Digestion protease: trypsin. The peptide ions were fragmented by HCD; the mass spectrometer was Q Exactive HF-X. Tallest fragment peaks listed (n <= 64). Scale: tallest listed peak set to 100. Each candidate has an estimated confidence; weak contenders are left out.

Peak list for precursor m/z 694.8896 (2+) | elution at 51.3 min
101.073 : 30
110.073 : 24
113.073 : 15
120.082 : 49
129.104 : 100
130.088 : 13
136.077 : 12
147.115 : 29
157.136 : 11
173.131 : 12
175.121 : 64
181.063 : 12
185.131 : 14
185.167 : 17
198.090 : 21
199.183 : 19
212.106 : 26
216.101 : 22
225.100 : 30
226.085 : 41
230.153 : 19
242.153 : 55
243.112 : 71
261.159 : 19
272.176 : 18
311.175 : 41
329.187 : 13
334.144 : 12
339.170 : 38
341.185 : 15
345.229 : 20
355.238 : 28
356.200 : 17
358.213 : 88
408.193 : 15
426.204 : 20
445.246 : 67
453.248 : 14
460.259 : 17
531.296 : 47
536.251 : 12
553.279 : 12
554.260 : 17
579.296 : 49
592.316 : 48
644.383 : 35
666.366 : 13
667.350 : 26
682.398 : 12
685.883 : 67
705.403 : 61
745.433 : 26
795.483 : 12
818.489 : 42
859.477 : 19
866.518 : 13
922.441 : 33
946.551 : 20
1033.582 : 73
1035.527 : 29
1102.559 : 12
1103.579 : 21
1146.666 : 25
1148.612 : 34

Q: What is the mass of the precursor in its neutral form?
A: Take the m/z, subtract 1.00728, multiply what remains by 2, and you get 1387.765 Da.

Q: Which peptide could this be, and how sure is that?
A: QNISQIIFSPNK
Match probability: 0.99
Other contenders: -

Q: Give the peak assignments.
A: 129.104 -> y1-H2O, 358.213 -> y3, 1033.582 -> y9, 243.112 -> b2, 685.883 -> precursor-H2O 2+, 445.246 -> y4, 705.403 -> y6, 120.082 -> Imm-F, 592.316 -> y5, 818.489 -> y7, 226.085 -> b2-NH3, 311.175 -> int. ISQ-H2O, 339.170 -> b3-NH3, 101.073 -> a1, 225.100 -> b2-H2O, 147.115 -> y1, 212.106 -> int. PN, 667.350 -> b6-NH3, 1146.666 -> y10, 216.101 -> int. SQ, 198.090 -> int. SQ-H2O, 946.551 -> y8, 426.204 -> b4-NH3, 261.159 -> y2, 554.260 -> b5-NH3, 356.200 -> b3, 341.185 -> y3-NH3, 666.366 -> b6-H2O, 130.088 -> y1-NH3, 329.187 -> int. ISQ, 553.279 -> b5-H2O
Likely also present: IQLISTEGEFPR/2 at m/z 695.38, with 175.121 -> y1, 242.153 -> b2, 272.176 -> y2, 355.238 -> b3, 922.441 -> y8, 1035.527 -> y9, 1148.612 -> y10